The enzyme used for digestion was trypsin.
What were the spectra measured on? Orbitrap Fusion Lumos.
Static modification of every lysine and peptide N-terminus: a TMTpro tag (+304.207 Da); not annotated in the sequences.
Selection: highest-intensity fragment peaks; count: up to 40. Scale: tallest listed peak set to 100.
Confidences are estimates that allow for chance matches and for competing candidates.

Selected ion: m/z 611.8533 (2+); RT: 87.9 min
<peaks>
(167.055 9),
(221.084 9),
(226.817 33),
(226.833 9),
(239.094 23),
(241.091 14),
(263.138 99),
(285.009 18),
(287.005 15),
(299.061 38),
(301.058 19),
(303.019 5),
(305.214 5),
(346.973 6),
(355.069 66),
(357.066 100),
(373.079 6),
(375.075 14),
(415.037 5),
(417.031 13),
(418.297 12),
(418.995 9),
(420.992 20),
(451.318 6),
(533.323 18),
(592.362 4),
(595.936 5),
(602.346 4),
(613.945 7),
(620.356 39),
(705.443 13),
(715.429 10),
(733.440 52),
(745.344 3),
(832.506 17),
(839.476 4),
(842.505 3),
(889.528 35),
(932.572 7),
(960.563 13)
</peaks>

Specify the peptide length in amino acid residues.
Residues: 9.

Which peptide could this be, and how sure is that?
#1 IDSIVGAPF: 99%

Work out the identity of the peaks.
263.138 (y2+), 305.214 (tag ion), 418.297 (b1+), 533.323 (b2+), 592.362 (a3+), 602.346 (b3-H2O+), 620.356 (b3+), 705.443 (a4+), 715.429 (b4-H2O+), 733.440 (b4+), 832.506 (b5+), 889.528 (b6+), 932.572 (a7+), 960.563 (b7+)